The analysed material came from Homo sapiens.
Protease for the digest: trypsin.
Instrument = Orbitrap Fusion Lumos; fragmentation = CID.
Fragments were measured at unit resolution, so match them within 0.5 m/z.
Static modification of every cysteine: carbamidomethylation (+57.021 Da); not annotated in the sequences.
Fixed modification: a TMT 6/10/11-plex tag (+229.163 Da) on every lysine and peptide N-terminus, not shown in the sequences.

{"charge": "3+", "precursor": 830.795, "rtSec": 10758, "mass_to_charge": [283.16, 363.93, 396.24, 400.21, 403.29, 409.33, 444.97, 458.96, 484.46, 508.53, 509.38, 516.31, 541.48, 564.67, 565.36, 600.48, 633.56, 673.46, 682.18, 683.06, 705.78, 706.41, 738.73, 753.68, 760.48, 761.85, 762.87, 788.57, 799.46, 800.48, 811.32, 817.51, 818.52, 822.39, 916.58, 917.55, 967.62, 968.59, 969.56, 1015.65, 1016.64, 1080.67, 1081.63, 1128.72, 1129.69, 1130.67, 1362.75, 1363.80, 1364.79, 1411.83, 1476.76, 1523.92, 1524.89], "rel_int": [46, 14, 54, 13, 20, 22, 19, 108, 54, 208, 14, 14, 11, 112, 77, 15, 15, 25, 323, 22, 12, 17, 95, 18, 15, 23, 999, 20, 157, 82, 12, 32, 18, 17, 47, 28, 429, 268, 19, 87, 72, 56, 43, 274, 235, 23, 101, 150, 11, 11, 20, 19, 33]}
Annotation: 403.29 is y4; 516.31 is y5; 799.46 is y8; 967.62 is y10; 484.46 is y10 2+; 1080.67 is y11; 1362.75 is y14; 682.18 is y14 2+; 738.73 is y15 2+; 600.48 is b4; 760.48 is b5; 817.51 is b6; 409.33 is b6 2+; 916.58 is b7; 458.96 is b7 2+; 1015.65 is b8; 508.53 is b8 2+; 1128.72 is b9; 1523.92 is b13; 762.87 is b13 2+; 800.48 is y8 isotope; 818.52 is b6 isotope; 917.55 is b7 isotope; 968.59 is y10 isotope; 1129.69 is b9 isotope
Peptide candidates:
#1 VTAVCGVVLPGQLPAPGELGGNR, almost certain
Modifications: only the fixed ones; Calculated mass: 2489.3627 Da; Explained intensity: 80%; Bonds covered: 11 of 22; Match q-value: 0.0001; Taxon: Homo sapiens; Residues whose order the peaks leave open: V1-V4, P10-Q12, P14-A15, P16-E18, G20-R23